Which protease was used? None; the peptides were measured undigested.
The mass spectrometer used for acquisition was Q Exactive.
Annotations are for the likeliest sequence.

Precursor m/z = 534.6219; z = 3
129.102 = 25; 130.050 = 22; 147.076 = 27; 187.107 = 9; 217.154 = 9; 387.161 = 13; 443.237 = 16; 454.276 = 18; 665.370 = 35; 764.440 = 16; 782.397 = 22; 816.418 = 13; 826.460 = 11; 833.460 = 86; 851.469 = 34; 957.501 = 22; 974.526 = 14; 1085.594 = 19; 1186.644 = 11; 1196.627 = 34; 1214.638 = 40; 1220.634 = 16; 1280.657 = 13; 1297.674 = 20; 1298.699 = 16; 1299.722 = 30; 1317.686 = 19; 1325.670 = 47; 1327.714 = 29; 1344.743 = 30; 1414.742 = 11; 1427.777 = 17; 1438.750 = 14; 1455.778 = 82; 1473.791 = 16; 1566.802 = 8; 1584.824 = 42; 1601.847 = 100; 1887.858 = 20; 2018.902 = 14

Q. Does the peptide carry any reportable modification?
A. None.

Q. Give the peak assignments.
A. 147.076 -> y1 +Q | 1317.686 -> y11 | 443.237 -> b5 | 826.460 -> b8 +LNR | 957.501 -> b9 +M | 1085.594 -> b10 +K | 1214.638 -> b11 +E | 1327.714 -> b12 +L | 1455.778 -> b13 +Q | 130.050 -> y1-NH3 | 1196.627 -> b11-H2O | 1438.750 -> b13-NH3 | 1186.644 -> a11 | 1299.722 -> a12 | 1427.777 -> a13 | 1601.847 -> parent

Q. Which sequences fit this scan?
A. RAGSALNRMKELQQ
P(correct): 0.99
Could also be: n/a

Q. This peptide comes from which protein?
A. Aconitate hydratase, mitochondrial (Aco2, Q99KI0), residues 767 to 780.